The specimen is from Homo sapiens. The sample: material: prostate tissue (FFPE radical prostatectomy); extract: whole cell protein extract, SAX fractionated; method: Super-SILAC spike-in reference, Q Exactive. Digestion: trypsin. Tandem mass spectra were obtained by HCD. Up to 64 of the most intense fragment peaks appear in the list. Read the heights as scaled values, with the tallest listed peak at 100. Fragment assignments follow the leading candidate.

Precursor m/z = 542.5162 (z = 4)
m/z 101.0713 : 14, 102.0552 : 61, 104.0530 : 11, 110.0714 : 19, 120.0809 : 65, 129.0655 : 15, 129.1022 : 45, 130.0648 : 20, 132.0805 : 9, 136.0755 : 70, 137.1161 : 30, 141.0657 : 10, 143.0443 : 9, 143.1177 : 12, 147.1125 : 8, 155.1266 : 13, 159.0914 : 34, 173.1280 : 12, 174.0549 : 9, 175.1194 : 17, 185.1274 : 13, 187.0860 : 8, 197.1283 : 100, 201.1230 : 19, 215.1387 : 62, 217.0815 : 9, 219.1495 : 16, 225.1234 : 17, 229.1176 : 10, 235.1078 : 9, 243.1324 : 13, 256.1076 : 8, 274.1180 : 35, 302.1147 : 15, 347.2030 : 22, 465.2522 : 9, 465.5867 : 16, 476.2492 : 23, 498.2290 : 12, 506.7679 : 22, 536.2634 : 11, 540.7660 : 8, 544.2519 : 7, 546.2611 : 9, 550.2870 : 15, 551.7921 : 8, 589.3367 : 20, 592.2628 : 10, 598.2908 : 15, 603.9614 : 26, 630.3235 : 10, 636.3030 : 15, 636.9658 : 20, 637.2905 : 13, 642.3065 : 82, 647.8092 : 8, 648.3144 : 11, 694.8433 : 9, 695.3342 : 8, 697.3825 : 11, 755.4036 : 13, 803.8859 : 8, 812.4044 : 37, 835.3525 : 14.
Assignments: [(642.3065, "y15 3+"), (136.0755, "immonium Y"), (215.1387, "a2"), (102.0552, "a1"), (812.4044, "y13 2+"), (159.0914, "immonium W"), (603.9614, "y14 3+"), (476.2492, "y4"), (347.2030, "y3"), (589.3367, "y5"), (225.1234, "b2-H2O"), (175.1194, "y1"), (101.0713, "immonium Q"), (243.1324, "b2"), (697.3825, "y11 2+"), (465.2522, "y11 3+"), (803.8859, "y13-NH3 2+"), (551.7921, "y9 2+")]
Interpretation: ELN[+0.9840]WDDYKKQEQLETAR, probability 80%; or ELNWDDYKKQEQLETAR isolated at M+1, probability 20%
Protein match: Glycerol-3-phosphate dehydrogenase, mitochondrial (GPD2, P43304)
Neutral mass: 2166.036 Da